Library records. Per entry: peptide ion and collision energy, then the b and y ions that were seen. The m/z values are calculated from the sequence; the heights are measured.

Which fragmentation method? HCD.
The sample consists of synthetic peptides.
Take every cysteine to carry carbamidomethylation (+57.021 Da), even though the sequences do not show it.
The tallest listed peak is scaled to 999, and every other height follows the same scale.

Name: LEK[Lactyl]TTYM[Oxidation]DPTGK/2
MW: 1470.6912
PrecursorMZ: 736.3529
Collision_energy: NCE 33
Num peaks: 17
147.11 167 y1
204.13 174 y2
243.13 622 b2
305.18 133 y3
402.23 999 y4
443.25 340 b3
478.23 25 b7++
517.26 186 y5
544.30 43 b4
615.29 67 y10++
645.35 21 b5
664.30 197 y6
827.36 288 y7
928.41 447 y8
1029.46 545 y9
1229.57 185 y10
1358.61 28 y11

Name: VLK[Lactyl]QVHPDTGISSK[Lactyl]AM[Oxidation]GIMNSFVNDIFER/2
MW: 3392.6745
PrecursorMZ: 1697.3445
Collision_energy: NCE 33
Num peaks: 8
175.12 652 y1
413.28 999 b3
451.23 371 y3
541.33 692 b4
564.31 906 y4
640.40 517 b5
777.46 834 b6
793.38 266 y6

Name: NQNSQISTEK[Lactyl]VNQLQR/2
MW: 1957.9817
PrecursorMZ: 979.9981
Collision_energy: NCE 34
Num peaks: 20
175.12 102 y1
243.11 313 b2
303.18 97 y2
357.15 125 b3
416.26 119 y3
444.18 105 b4
544.32 90 y4
572.24 49 b5
658.36 260 y5
685.33 36 b6
757.43 160 y6
772.36 18 b7
957.55 226 y7
1086.59 151 y8
1187.64 221 y9
1274.67 999 y10
1387.75 395 y11
1515.81 114 y12
1602.84 150 y13
1716.89 101 y14

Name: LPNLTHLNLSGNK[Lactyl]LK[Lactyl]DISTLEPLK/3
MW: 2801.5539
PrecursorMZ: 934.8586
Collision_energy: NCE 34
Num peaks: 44
147.11 193 y1
211.14 143 b2
260.20 148 y2
325.19 97 b3
338.69 12 b6++
357.25 999 y3
395.23 11 b7++
438.27 33 b4
452.26 65 b8++
486.29 200 y4
508.80 11 b9++
539.32 30 b5
552.31 10 b10++
580.82 8 b11++
599.38 90 y5
608.35 28 y10++
637.85 25 b12++
664.89 8 y11++
676.38 161 b6
700.42 143 y6
737.90 326 b13++
764.95 14 y12++
787.46 501 y7
789.46 224 b7
794.45 23 b14++
900.54 291 y8
903.50 230 b8
952.02 57 b16++
1015.57 657 y9
1016.59 500 b9
1103.62 99 b10
1132.63 23 y19++
1160.64 66 b11
1215.68 670 y10
1274.69 292 b12
1328.77 302 y11
1474.80 163 b13
1528.88 32 y12
1587.89 140 b14
1642.93 10 y13
1699.95 19 y14
1786.98 7 y15
1788.00 18 b15
1903.03 7 b16

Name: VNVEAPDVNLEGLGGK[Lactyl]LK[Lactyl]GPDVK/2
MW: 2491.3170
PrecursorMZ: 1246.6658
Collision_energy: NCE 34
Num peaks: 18
147.11 126 y1
214.12 999 b2
246.18 260 y2
313.19 311 b3
442.23 225 b4
458.26 256 y4
513.27 136 b5
515.28 791 y5
715.40 316 y6
828.48 282 y7
1085.62 190 y9
1142.64 709 y10
1255.73 106 y11
1312.75 500 y12
1441.79 197 y13
1554.87 118 y14
1668.92 198 y15
1980.06 214 y18

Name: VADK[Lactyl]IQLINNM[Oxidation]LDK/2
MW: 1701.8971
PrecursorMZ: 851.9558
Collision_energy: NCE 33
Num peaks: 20
147.11 210 y1
171.11 415 b2
262.14 235 y2
286.14 229 b3
375.22 231 y3
486.26 999 b4
522.26 193 y4
599.34 291 b5
636.30 313 y5
709.39 33 y11++
727.40 182 b6
750.35 891 y6
840.48 124 b7
863.43 866 y7
953.57 26 b8
976.51 764 y8
1104.57 975 y9
1217.66 566 y10
1417.77 40 y11
1532.80 63 y12

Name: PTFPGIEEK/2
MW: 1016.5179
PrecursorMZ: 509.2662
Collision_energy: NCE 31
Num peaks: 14
147.11 215 y1
199.11 450 b2
276.16 179 y2
288.16 14 y5++
336.68 76 y6++
346.18 97 b3
405.20 150 y3
443.23 21 b4
500.25 49 b5
575.30 139 y5
672.36 999 y6
819.42 533 y7
871.42 14 b8
920.47 333 y8

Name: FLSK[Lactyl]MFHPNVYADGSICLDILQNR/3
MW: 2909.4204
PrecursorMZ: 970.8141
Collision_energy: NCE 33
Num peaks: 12
175.12 847 y1
289.16 199 y2
348.19 64 b3
417.22 356 y3
530.30 573 y4
637.32 131 b10++
643.39 763 y5
758.42 999 y6
826.42 406 b6
871.50 672 y7
1043.01 189 y18++
1288.67 224 y11

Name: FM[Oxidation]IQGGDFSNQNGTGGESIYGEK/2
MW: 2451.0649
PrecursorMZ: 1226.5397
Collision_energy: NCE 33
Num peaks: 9
147.11 357 y1
295.11 999 b2
333.18 418 y3
408.20 132 b3
496.24 730 y4
696.36 281 y6
939.44 214 y9
1040.49 151 y10
1097.51 470 y11